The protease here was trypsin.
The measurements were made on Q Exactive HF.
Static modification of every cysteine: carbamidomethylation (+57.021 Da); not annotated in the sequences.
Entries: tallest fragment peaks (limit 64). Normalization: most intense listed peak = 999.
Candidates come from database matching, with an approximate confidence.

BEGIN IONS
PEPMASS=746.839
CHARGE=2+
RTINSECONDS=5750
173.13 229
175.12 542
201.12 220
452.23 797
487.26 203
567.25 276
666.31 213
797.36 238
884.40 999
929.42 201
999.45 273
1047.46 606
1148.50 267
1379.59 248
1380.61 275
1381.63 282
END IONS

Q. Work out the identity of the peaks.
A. 175.12 y1, 452.23 y3, 567.25 y4, 666.31 y5, 797.36 y6, 884.40 y7, 1047.46 y8, 1148.50 y9, 1379.59 y12, 201.12 b2, 173.13 a2

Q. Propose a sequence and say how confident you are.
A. {"LSGSTYSMVDYNR": "99%"}

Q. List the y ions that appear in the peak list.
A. y1, y3, y4, y5, y6, y7, y8, y9 and y12.

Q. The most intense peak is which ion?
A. Ion: y7. m/z: 884.40. Corresponds to the last 7 residues (SMVDYNR), charge 1+.